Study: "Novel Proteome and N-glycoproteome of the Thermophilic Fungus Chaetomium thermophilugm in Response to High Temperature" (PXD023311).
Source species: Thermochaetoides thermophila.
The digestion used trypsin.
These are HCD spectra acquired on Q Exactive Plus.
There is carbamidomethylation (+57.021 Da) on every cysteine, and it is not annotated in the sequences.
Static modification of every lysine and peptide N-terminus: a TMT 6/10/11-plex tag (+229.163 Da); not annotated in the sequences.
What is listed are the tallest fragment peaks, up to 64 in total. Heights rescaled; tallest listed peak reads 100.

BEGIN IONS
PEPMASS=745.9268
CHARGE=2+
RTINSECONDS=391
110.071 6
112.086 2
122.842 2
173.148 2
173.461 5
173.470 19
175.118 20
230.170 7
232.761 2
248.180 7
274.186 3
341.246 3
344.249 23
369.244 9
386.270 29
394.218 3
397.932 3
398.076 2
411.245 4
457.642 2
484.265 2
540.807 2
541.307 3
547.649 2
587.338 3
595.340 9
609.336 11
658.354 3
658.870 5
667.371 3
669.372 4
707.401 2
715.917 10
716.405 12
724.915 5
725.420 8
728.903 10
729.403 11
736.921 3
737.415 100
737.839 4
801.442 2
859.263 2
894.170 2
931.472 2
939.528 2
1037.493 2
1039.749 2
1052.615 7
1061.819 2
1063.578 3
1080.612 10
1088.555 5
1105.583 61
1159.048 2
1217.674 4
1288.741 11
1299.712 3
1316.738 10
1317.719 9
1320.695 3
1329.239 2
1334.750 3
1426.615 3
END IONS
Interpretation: RPGANQNLHVR, very strong, 98%
PTMs: only the fixed ones
Formula: C60[13C]4H108N23[15N]O17
Precursor error: -2.6 ppm
Matched intensity: 62%
Protein: Phosphoketolase-like protein (CTHT_0017250, G0S2H5)
Residues: 725-735
Protein's organism: Chaetomium thermophilum
Neutral mass: 1489.839 Da
Stretches of unproven order: P2-N5, Q6-N7
Explained peaks: Imm-H 110.071; Imm-R-NH3 112.086; y1 175.118; whole tag 230.170; y2 274.186; b1 386.270; y3-NH3 394.218; y3 411.245; b7++ 484.265; b8++ 540.807; b8++ isotope 541.307; b9++ 609.336; b10++ 658.870; b5 725.420; parent-H2O++ 736.921; parent-NH3++ 737.415; a8 1052.615; b8-NH3 1063.578; b8 1080.612; y10-NH3 1088.555; y10 1105.583; b9 1217.674; a10 1288.741; b10-NH3 1299.712; b10 1316.738